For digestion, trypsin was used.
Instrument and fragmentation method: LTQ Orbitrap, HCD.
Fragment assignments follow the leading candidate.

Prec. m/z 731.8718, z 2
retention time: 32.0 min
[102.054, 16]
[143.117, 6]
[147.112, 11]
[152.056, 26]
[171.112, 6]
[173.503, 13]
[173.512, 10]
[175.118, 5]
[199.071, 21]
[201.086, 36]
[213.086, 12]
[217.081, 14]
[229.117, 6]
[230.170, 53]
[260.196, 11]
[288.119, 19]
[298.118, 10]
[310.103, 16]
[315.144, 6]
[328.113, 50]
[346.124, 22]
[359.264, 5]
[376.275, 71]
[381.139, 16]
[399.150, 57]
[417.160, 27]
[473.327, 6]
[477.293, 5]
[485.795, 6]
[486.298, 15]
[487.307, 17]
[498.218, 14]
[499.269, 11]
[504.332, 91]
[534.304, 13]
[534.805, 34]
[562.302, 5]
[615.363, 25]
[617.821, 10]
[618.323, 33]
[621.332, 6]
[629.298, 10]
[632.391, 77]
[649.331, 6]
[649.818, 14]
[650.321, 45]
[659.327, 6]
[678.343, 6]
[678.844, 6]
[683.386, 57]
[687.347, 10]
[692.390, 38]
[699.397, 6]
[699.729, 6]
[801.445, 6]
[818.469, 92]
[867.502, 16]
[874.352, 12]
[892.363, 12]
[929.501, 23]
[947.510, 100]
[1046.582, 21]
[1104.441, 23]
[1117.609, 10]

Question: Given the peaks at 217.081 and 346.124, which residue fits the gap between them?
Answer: Subtraction gives 129.043, which matches the residue mass of glutamate (E) (129.043).

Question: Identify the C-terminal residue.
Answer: That is lysine (K).

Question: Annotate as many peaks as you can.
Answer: [(102.05, "a1"), (143.12, "internal-AV-CO"), (171.11, "internal-AV"), (199.07, "b2-H2O"), (201.09, "internal-EA"), (217.08, "b2"), (229.12, "internal-VE"), (230.17, "intact tag"), (288.12, "internal-SEA"), (315.14, "internal-WQ"), (328.11, "b3-H2O"), (346.12, "b3"), (376.28, "y1"), (399.15, "b4-H2O"), (417.16, "b4"), (487.31, "y2-NH3"), (498.22, "b5-H2O"), (504.33, "y2"), (615.36, "y3-NH3"), (632.39, "y3"), (801.45, "y4-NH3"), (818.47, "y4"), (929.50, "y5-H2O"), (947.51, "y5"), (1046.58, "y6"), (1117.61, "y7")]

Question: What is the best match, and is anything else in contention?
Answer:
1) ESEAVEWQQK(tmt) | secure

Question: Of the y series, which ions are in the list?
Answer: y1, y2, y3, y4, y5, y6 and y7.

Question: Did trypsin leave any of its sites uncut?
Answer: Zero missed sites.

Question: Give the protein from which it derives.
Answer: Moesin (MSN, P26038), residues 439 to 448.

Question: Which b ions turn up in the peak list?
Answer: b2, b3 and b4.